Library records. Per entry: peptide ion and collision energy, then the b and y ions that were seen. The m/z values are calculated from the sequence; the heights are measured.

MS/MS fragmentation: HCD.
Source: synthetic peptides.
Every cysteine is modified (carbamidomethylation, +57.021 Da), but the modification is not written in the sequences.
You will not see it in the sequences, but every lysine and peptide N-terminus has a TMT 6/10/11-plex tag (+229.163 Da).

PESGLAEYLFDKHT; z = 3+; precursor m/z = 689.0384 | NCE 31
120.066 2 y1
257.124 36 y2
307.695 23 y3 2+
365.208 14 y4 2+
438.742 33 y5 2+
456.266 9 b2
495.285 17 y6 2+
543.298 4 b3
576.816 14 y7 2+
600.319 15 b4
614.382 25 y3
641.337 4 y8 2+
676.856 5 y9 2+
713.403 41 b5
729.409 51 y4
784.440 42 b6
805.425 3 y12 2+
876.478 63 y5
904.995 71 b12 2+
913.483 100 b7
989.562 17 y6
1076.546 41 b8
1152.625 8 y7
1189.630 19 b9
1451.726 9 b11

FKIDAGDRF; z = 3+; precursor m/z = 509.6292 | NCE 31
166.086 9 y1
322.187 33 y2
367.752 11 b2 2+
377.239 4 b1
424.294 7 b3 2+
481.807 98 b4 2+
494.236 2 y4
517.326 11 b5 2+
545.837 17 b6 2+
565.273 59 y5
575.825 13 y8 2+
603.350 100 b7 2+
680.300 7 y6
793.384 5 y7

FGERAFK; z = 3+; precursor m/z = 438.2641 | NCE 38
262.176 3 y2 2+
360.206 36 b4 2+
375.745 22 y4 2+
376.276 100 y1
377.239 23 b1
395.724 6 b5 2+
434.260 36 b2
468.777 13 y6 2+
523.344 67 y2
563.303 52 b3
594.381 49 y3

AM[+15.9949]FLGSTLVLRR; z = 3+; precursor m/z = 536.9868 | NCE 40
175.119 100 y1
272.190 4 y4 2+
301.207 24 b1
328.732 15 y5 2+
331.220 2 y2
379.256 12 y6 2+
422.772 11 y7 2+
444.304 16 y3
448.243 34 b2
451.283 11 y8 2+
507.825 5 y9 2+
543.373 21 y4
581.359 13 y10 2+
595.311 33 b3
656.457 10 y5
708.395 5 b4
717.921 4 b11 2+
757.504 5 y6
765.417 11 b5
844.536 5 y7
852.449 5 b6
901.558 11 y8
953.496 4 b7

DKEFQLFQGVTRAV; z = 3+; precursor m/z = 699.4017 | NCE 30
118.086 4 y1
189.123 8 y2
345.197 21 b1
351.731 8 b2 2+
416.252 48 b3 2+
439.248 4 y8 2+
446.272 7 y4
489.787 37 b4 2+
545.341 6 y5
553.816 100 b5 2+
602.362 39 y6
610.358 91 b6 2+
683.892 69 b7 2+
730.421 42 y7
747.922 49 b8 2+
776.432 30 b9 2+
825.966 15 b10 2+
876.504 36 y13 2+
877.489 51 y8
990.573 20 y9
1118.632 8 y10
1265.700 9 y11

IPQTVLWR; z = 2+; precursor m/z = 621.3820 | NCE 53
175.119 83 y1
343.254 100 b1
361.198 18 y2
440.307 4 b2
474.282 9 y3
568.366 24 b3
573.351 5 y4
669.413 14 b4
674.398 5 y5
768.482 2 b5
802.457 2 y6
899.510 11 y7

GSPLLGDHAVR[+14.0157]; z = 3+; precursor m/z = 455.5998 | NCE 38
189.135 44 y1
248.653 21 y4 2+
287.192 8 b1
288.203 11 y2
306.167 5 y5 2+
334.677 9 y6 2+
359.240 30 y3
374.224 100 b2
391.219 4 y7 2+
471.276 10 b3
496.299 40 y4
503.780 3 b8 2+
584.361 64 b4
611.326 8 y5
668.347 37 y6
697.445 4 b5
754.466 3 b6
781.432 15 y7
869.493 12 b7

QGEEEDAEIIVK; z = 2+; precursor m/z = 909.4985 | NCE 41
358.229 50 b1
376.276 96 y1
415.250 16 b2
475.344 60 y2
544.293 38 b3
588.428 41 y3
673.335 29 b4
701.512 21 y4
802.378 20 b5
830.555 7 y5
901.592 19 y6
917.405 86 b6
988.442 33 b7
1016.619 7 y7
1117.485 100 b8
1145.661 4 y8
1230.569 39 b9
1274.704 3 y9
1343.653 20 b10
1442.721 7 b11
1460.768 5 y11

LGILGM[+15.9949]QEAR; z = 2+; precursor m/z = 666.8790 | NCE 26
175.119 34 y1
246.156 100 y2
343.254 57 b1
400.276 17 b2
503.257 9 y4
513.360 42 b3
626.444 33 b4
650.293 2 y5
683.465 15 b5
707.314 19 y6
820.398 23 y7
830.501 16 b6
933.482 4 y8
958.559 4 b7
990.504 41 y9
1087.602 41 b8
1158.639 14 b9

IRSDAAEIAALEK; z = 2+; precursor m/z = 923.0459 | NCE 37
343.254 17 b1
376.276 100 y1
486.769 4 b7 2+
499.355 12 b2
505.318 34 y2
543.311 9 b8 2+
578.830 13 b9 2+
586.387 4 b3
614.348 7 b10 2+
618.402 23 y3
689.440 21 y4
701.414 78 b4
735.412 4 b12 2+
760.477 17 y5
772.451 10 b5
843.489 4 b6
873.561 13 y6
972.531 22 b7
1002.603 5 y7
1073.640 4 y8
1085.615 4 b8
1144.677 22 y9
1156.652 7 b9
1227.689 4 b10
1340.774 5 b11
1469.816 8 b12

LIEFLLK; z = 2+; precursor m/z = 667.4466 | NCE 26
343.254 100 b1
376.276 76 y1
456.338 71 b2
489.360 51 y2
585.381 77 b3
602.444 40 y3
732.449 39 b4
749.512 70 y4
845.533 51 b5
878.555 75 y5
958.617 40 b6
991.639 90 y6

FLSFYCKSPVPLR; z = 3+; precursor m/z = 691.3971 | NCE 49
175.119 100 y1
288.203 9 y2
377.239 79 b1
385.256 30 y3
490.323 46 b2
577.355 60 b3
581.377 15 y5
668.409 8 y6
724.423 25 b4
887.486 11 b5
1047.517 2 b6

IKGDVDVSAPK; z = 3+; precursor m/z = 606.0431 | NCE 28
237.168 10 y2 2+
272.686 1 y3 2+
316.202 3 y4 2+
343.254 3 b1
350.760 3 b2 2+
376.276 4 y1
379.270 1 b3 2+
436.784 93 b4 2+
473.328 50 y2
486.318 11 b5 2+
543.832 100 b6 2+
593.366 26 b7 2+
631.398 15 y4
636.882 20 b8 2+
672.400 20 b9 2+
730.466 11 y5
737.438 3 y10 2+
845.493 2 y6
944.561 7 y7